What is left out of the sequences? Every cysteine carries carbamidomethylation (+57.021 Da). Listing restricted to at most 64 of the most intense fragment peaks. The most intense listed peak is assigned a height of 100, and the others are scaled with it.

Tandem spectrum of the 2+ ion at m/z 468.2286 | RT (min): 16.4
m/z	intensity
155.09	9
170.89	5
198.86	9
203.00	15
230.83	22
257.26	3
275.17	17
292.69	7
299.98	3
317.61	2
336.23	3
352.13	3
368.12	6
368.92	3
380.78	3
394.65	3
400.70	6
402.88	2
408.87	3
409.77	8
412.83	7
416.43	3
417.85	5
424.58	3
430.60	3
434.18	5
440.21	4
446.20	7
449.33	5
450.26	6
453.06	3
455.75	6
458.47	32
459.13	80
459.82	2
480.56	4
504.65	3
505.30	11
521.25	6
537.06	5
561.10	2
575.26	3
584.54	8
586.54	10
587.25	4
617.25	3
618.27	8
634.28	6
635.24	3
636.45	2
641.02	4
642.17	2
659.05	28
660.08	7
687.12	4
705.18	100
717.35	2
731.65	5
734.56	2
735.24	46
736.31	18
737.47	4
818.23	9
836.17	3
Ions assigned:
a2	203.00
b2	230.83
b3-H2O	299.98
y4	434.18
precursor-H2O++	459.13
y5	505.30
b6	617.25
y6	618.27
y7	705.18
y8-H2O	818.23
Assignment: VMSIADDGK - 99%
Mods: none
Formula: C38H66N10O15S
Share of listed intensity explained: 41%
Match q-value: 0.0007
Protein: S1 RNA binding domain protein (C8U37_10341, A0A2T5IPA4)
Species: Trichococcus patagoniensis
Observed mass: 934.443 Da
Residues whose order the peaks leave open: V1-M2, D7-K9

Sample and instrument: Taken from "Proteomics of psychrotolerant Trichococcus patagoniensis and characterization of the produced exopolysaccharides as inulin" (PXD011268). In terms of species, the sample is from Trichococcus patagoniensis. Sample details: strain: DSM 18806T; material: cells; treatment: growth at 30 °C; extract: French press lysate, in-gel tryptic digest; fraction: gel slice d. Peptides were generated by digestion with trypsin. Mass spectrometer: LTQ Orbitrap. Fragmentation method: CID. The fragment scans are low resolution (about ±0.5 m/z).